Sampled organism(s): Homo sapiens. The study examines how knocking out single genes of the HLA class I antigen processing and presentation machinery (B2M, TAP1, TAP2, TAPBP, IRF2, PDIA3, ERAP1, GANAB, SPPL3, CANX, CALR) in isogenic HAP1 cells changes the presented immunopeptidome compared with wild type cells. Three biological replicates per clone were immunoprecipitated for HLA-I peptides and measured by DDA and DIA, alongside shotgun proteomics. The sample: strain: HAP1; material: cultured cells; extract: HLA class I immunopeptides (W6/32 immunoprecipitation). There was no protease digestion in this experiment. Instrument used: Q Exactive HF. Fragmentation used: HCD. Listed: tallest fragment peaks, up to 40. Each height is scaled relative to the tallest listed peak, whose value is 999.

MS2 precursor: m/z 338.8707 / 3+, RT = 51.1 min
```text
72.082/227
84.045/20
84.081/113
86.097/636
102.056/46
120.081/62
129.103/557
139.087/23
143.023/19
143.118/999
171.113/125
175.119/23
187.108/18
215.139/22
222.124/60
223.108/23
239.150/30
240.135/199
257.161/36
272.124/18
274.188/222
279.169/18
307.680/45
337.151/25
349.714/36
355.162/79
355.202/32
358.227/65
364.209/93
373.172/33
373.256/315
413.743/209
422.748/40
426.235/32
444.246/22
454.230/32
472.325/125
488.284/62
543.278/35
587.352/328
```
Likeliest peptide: GLEKDVVRV
ID confidence: 99%
Other possibilities: none close
Formula: C44H79N13O14
Theoretical neutral mass: 1013.5869 Da
Precursor error: +3.3 ppm
Bond coverage: 6 of 8
Order not shown by the fragments: G1-L2, R8-V9
Peak annotations: 274.188 is y2, 373.256 is y3, 472.325 is y4, 587.352 is y5, 358.227 is y6^2, 422.748 is y7^2, 171.113 is b2, 543.278 is b5, 257.161 is y2-NH3, 349.714 is y6-NH3^2, 413.743 is y7-H2O^2, 143.118 is a2, 355.162 is internal EKD-H2O, 373.172 is internal EKD, 72.082 is imm. V, 84.045 is imm. E-H2O, 84.081 is imm. K-NH3, 86.097 is imm. L/I, 102.056 is imm. E